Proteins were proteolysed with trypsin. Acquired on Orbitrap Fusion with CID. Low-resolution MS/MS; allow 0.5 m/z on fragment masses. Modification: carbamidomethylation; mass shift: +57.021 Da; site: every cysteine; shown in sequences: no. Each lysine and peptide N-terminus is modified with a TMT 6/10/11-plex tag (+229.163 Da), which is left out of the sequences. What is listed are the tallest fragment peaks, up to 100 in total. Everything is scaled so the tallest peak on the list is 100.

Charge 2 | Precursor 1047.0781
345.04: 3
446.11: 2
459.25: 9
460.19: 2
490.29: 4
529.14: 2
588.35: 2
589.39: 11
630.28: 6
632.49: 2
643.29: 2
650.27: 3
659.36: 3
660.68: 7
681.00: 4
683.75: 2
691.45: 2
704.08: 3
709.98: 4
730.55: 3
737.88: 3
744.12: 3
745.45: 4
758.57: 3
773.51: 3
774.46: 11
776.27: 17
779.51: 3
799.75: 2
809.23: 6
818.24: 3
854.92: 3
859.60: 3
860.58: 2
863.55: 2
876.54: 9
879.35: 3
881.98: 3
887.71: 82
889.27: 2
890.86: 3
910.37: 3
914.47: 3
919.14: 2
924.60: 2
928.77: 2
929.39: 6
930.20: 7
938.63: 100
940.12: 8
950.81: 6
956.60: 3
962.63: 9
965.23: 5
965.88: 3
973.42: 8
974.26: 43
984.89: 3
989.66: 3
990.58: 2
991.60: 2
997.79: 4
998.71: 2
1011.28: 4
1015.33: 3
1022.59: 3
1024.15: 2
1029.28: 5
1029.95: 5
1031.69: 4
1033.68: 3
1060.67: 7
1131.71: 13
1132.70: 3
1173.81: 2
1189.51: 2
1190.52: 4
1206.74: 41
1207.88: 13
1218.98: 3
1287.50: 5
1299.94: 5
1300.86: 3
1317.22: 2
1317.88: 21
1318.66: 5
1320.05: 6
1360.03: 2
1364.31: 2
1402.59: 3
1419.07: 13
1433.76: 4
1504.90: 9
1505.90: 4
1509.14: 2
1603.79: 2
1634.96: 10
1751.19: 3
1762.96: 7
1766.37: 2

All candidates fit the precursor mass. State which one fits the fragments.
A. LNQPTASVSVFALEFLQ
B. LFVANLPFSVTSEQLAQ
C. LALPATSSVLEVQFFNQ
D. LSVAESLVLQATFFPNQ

Candidate B. Matched ions (b and y): 3 for A, 22 for B, 3 for C and 4 for D.

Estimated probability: 0.99
Ion assignments: 459.25 y4, 460.19 y4 isotope, 490.29 b2, 588.35 y5, 589.39 b3, 632.49 a4, 660.68 b4, 774.46 b5, 776.27 y7, 859.60 a6, 887.71 b6, 956.60 a7, 962.63 y9, 984.89 b7, 1131.71 b8, 1132.70 b8 isotope, 1206.74 y11, 1207.88 y11 isotope, 1218.98 b9, 1299.94 b10-H2O, 1317.88 b10, 1419.07 b11, 1433.76 y13, 1504.90 y14, 1634.96 b13, 1762.96 b14